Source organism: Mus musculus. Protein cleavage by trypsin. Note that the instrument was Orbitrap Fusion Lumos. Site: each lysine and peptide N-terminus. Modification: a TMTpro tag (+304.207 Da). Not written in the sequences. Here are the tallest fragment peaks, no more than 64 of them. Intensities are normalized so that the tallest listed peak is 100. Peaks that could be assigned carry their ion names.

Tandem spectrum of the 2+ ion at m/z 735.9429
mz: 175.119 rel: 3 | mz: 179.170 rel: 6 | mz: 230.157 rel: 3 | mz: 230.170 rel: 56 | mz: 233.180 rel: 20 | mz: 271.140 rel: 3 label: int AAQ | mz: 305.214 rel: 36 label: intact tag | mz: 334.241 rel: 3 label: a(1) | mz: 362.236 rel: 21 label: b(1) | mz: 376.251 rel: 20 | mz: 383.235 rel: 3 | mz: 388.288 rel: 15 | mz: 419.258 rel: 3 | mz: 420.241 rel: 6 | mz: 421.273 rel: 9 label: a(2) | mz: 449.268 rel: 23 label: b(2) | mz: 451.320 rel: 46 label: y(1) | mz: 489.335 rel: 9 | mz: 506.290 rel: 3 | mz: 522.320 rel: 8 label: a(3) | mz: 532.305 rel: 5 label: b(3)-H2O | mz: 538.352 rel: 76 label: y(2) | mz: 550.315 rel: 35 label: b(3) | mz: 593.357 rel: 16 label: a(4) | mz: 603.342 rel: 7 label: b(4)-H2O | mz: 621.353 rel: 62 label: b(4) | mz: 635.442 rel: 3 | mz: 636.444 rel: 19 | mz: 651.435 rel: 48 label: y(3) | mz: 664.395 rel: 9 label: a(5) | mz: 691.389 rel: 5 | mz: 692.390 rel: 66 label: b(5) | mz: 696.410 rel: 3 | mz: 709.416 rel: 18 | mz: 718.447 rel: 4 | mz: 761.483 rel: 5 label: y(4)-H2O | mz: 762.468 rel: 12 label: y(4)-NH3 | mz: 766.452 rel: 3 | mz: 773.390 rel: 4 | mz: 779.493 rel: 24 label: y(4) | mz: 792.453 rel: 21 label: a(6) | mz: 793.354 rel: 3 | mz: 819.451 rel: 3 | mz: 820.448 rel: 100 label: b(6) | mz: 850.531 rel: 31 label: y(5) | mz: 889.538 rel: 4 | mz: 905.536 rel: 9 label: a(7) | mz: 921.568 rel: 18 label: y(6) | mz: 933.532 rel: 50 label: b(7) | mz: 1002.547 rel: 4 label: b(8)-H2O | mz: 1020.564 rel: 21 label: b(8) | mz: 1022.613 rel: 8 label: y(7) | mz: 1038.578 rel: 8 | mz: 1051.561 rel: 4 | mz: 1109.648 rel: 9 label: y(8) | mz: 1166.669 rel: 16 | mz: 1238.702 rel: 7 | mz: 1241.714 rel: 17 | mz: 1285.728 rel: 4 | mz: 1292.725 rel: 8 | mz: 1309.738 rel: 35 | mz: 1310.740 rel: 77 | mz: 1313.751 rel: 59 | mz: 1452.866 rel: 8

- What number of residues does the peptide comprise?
  It contains 9 residues.

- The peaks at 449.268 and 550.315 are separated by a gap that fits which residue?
  Between the peaks lies a gap of 101.047, matching threonine (T), for which the residue mass is 101.048.

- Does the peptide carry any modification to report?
  No, none to report.

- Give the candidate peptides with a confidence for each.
  1) GSTAAQLSK 0.99

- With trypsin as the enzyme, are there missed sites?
  No, none.

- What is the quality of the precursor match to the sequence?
  The calculated m/z comes out at 735.9422, for an error of +0.9 ppm.

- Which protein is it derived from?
  Leukocyte elastase inhibitor A (Serpinb1a, Q9D154), residues 48 to 56 (other genes whose proteins hold it: 2).